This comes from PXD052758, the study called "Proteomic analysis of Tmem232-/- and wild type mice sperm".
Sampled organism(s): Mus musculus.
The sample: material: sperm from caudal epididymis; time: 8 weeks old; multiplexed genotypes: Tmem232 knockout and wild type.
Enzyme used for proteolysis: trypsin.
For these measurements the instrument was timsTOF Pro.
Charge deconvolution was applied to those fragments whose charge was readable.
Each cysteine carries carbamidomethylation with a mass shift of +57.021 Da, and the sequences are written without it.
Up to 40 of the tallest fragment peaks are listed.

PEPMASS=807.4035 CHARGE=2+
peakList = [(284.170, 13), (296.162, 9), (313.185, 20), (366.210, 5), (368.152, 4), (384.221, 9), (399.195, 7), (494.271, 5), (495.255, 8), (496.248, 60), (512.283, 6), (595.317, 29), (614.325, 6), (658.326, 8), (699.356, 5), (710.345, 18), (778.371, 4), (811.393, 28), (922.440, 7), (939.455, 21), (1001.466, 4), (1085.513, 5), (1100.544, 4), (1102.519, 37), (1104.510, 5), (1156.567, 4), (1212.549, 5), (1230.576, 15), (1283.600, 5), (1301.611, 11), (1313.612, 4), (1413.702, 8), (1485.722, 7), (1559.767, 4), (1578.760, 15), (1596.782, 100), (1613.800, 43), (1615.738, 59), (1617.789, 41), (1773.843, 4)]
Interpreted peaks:
| m/z | ion |
|---|---|
| 284.170 | y2+ |
| 399.195 | y3+ |
| 496.248 | y4+ |
| 595.317 | y5+ |
| 710.345 | y6+ |
| 811.393 | y7+ |
| 939.455 | y8+ |
| 1102.519 | y9+ |
| 1230.576 | y10+ |
| 1301.611 | y11+ |
| 1485.722 | y13+ |
| 313.185 | b3+ |
| 384.221 | b4+ |
| 512.283 | b5+ |
| 922.440 | y8-NH3+ |
| 1212.549 | y10-H2O+ |
| 1283.600 | y11-H2O+ |
| 296.162 | b3-NH3+ |
| 366.210 | b4-H2O+ |
| 494.271 | b5-H2O+ |
| 495.255 | b5-NH3+ |
| 658.326 | b6-NH3+ |
| 1001.466 | b9-H2O+ |
| 1100.544 | b10-H2O+ |
| 1313.612 | b12-NH3+ |
Best match: QALAQYQTDVPDHK (prob. 0.99)
PTMs: none
Molecular formula: C70H108N20O24
Calculated mass: 1612.7845 Da
Mass error: +4.9 ppm
Intensity explained: 53%
Cleavages seen: 11 of 13
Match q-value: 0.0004
Order not fixed by the main ion series: A2-L3, H13-K14